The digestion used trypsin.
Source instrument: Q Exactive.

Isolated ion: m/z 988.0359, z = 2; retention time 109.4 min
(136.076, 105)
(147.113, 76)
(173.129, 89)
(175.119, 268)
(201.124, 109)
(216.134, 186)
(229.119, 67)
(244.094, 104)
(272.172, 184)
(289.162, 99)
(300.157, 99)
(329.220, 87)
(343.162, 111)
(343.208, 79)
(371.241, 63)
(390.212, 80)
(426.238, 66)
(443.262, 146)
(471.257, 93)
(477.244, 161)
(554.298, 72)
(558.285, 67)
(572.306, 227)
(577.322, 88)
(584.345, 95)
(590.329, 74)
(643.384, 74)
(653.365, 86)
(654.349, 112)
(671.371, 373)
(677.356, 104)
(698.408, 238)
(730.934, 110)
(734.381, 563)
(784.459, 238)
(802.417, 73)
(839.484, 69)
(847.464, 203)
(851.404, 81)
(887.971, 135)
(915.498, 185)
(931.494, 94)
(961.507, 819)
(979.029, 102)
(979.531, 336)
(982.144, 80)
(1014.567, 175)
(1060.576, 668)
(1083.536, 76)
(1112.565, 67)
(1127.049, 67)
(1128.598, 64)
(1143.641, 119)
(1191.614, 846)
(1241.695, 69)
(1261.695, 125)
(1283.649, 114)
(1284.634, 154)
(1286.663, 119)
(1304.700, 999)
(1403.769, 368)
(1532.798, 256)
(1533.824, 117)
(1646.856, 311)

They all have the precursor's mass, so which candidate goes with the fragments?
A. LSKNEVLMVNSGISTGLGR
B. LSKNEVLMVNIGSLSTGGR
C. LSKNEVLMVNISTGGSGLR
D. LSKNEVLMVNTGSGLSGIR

Selected: B, LSKNEVLMVNIGSLSTGGR. The b and y ion matches total 21 for A, 26 for B, 22 for C and 21 for D.

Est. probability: 99%
Peak labels:
mz,ion
1304.700,y13
1191.614,y12
961.507,y10
1060.576,y11
734.381,y8
671.371,b6
1403.769,y14
979.531,prec-NH3^2+
1646.856,y16
175.119,y1
1532.798,y15
784.459,b7
572.306,b5
847.464,y9
216.134,internal-SK
915.498,b8
1014.567,b9
477.244,y5
443.262,b4
887.971,y17^2+
654.349,b6-NH3
343.162,internal-NEV
201.124,b2
244.094,internal-NE
677.356,y7
979.029,prec-H2O^2+
289.162,y3
931.494,y18^2+
471.257,internal-KNEV
173.129,a2
329.220,b3
653.365,b6-H2O
390.212,y4
590.329,y6
554.298,b5-H2O
1241.695,b11
229.119,internal-EV
426.238,b4-NH3